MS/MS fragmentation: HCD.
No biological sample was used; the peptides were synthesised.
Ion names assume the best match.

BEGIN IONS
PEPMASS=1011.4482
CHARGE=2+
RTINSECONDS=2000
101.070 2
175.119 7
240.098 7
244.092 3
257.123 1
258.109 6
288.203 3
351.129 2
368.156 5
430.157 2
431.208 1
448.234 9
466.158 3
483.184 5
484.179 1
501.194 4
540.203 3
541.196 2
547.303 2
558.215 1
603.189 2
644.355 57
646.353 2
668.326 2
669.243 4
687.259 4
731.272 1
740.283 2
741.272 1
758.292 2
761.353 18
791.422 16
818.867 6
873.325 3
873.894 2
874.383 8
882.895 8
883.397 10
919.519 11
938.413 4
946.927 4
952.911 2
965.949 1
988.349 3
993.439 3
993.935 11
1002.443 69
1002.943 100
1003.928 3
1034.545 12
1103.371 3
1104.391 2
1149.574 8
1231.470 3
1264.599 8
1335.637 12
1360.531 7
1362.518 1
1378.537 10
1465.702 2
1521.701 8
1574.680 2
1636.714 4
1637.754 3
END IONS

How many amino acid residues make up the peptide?
Length: 17 residues.

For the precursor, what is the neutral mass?
Mass (neutral) 2020.882 Da, computed as (m/z − 1.00728) × 2.

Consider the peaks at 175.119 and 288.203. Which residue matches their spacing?
With a residue mass of 113.084, leucine or isoleucine (L/I) matches the gap of 113.084.

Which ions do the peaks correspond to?
| m/z | ion |
|---|---|
| 175.119 | y1 |
| 288.203 | y2 |
| 448.234 | y3 |
| 547.303 | y4 |
| 644.355 | y5 |
| 791.422 | y6 |
| 919.519 | y7 |
| 1034.545 | y8 |
| 1149.574 | y9 |
| 1264.599 | y10 |
| 1335.637 | y11 |
| 668.326 | y11++ |
| 1521.701 | y13 |
| 761.353 | y13++ |
| 1636.714 | y14 |
| 818.867 | y14++ |
| 882.895 | y15++ |
| 946.927 | y16++ |
| 258.109 | b2 |
| 501.194 | b4 |
| 558.215 | b5 |
| 687.259 | b6 |
| 758.292 | b7 |
| 873.325 | b8 |
| 988.349 | b9 |
| 1103.371 | b10 |
| 1231.470 | b11 |
| 1378.537 | b12 |
| 431.208 | y3-NH3 |
| 873.894 | y15-H2O++ |
| 874.383 | y15-NH3++ |
| 938.413 | y16-NH3++ |
| 240.098 | b2-H2O |
| 368.156 | b3-H2O |
| 483.184 | b4-H2O |
| 540.203 | b5-H2O |
| 669.243 | b6-H2O |
| 740.283 | b7-H2O |
| 741.272 | b7-NH3 |
| 1360.531 | b12-H2O |
| 1002.443 | precursor-H2O++ |
| 1002.943 | precursor-NH3++ |
| 244.092 | int. QD |
| 257.123 | int. QQ |
| 430.157 | int. QDGE |
| 101.070 | Q immonium |
| 883.397 | y15++ isotope |

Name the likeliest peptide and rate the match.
{"EQQDGEADDDKFPVC[+57.0215]IR": 0.99}

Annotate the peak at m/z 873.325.
What appears at m/z 873.325 is b8, namely the first 8 residues (EQQDGEAD), charge 1+.

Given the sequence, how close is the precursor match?
Theory gives m/z 1011.4471; the error is then +1.1 ppm.

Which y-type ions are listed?
y1, y2, y3, y4, y5, y6, y7, y8, y9, y10, y11, y13, y14, y15 and y16.

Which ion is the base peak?
You are looking at precursor-NH3++ at m/z 1002.943, which corresponds to the whole peptide after loss of ammonia.